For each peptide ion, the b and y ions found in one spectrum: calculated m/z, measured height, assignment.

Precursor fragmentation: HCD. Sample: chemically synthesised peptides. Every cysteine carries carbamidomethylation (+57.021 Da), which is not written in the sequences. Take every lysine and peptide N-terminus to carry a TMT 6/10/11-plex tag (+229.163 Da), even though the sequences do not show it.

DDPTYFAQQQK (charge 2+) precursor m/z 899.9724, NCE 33
345.197|170 = b1
376.276|140 = y1
460.224|999 = b2
504.334|110 = y2
557.277|20 = b3
632.393|110 = y3
658.325|50 = b4
760.451|80 = y4
821.388|90 = b5
831.489|110 = y5
968.456|60 = b6
978.557|90 = y6
1039.493|50 = b7
1141.620|30 = y7
1167.552|40 = b8
1295.611|20 = b9
1339.721|190 = y9
1423.669|10 = b10
1454.748|20 = y10

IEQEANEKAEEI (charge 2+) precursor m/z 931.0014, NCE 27
343.254|333 = b1
472.297|238 = b2
600.355|95 = b3
700.893|380 = b8++
729.398|190 = b4
736.411|380 = b9++
800.435|143 = b5
800.933|714 = b10++
818.482|190 = y5
865.454|999 = b11++
947.525|48 = y6
1043.521|143 = b7
1061.568|95 = y7
1132.605|143 = y8
1261.647|95 = y9
1389.706|95 = y10
1518.749|143 = y11

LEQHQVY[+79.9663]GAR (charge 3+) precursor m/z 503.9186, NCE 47
175.119|430 = y1
246.156|60 = y2
303.178|160 = y3
343.254|480 = b1
369.211|100 = b4++
433.240|50 = b5++
472.297|999 = b2
482.774|10 = b6++
546.207|240 = y4
600.355|599 = b3
645.276|240 = y5
737.414|50 = b4
910.393|10 = y7